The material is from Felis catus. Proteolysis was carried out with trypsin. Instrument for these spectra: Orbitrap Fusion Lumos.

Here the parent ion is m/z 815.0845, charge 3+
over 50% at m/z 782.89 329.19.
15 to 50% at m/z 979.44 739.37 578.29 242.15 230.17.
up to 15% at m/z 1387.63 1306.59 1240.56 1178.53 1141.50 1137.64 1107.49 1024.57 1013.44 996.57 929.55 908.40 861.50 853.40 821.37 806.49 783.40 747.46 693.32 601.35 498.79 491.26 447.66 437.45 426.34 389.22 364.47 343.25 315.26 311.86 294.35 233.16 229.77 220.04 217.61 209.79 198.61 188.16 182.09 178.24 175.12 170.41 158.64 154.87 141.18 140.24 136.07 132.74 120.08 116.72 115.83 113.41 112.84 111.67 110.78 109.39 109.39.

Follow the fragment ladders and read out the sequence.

The precursor sits at m/z 815.0845 with charge 3+, so the neutral mass is 2442.232 Da.

The y ions, taken from the C-terminus, build up from water plus a proton (19.018):
y1 175.12: +156.10 = R
y(n) 491.26: +316.14 = a gap consistent with C(+57.02) + R
y(n) 578.29: +87.03 = S
y(n) 693.32: +115.03 = D
y(n) 821.37: +128.05 = Q
y(n) 908.40: +87.03 = S
y(n) 979.44: +71.04 = A
y(n) 1107.49: +128.05 = Q
y(n) 1178.53: +71.04 = A
y(n) 1306.59: +128.06 = Q
Gap from the last y ion to MH+: 1136.65 = a gap that this step does not resolve

The b ladder begins at 1.007 (a proton) and is read from the N-terminus:
b(n) 747.46: +746.45 = a gap that this step does not resolve
b(n) 861.50: +114.04 = N
b(n) 1024.57: +163.07 = Y
b(n) 1137.64: +113.07 = L/I

So far the sequence reads {746.45}NYLQAQASQDS{316.14}R, with masses in place of the unread parts. I and L are not distinguished.

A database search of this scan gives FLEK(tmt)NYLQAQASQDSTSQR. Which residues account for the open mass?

FLEK(tmt) weighs 746.453, for the gap of 746.45.
TSQ weighs 316.138, for the gap of 316.14.
The whole peptide comes to 2442.234 Da, against 2442.232 measured.

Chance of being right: 99%
Marked peaks: 175.12 y1, 491.26 y4, 578.29 y5, 693.32 y6, 821.37 y7, 908.40 y8, 979.44 y9, 1107.49 y10, 1178.53 y11, 1306.59 y12, 747.46 b4, 861.50 b5, 1024.57 b6, 1137.64 b7, 233.16 a2, 996.57 a6, 601.35 int(EK(tmt)N), 120.08 imm F, 136.07 imm Y, 230.17 whole tag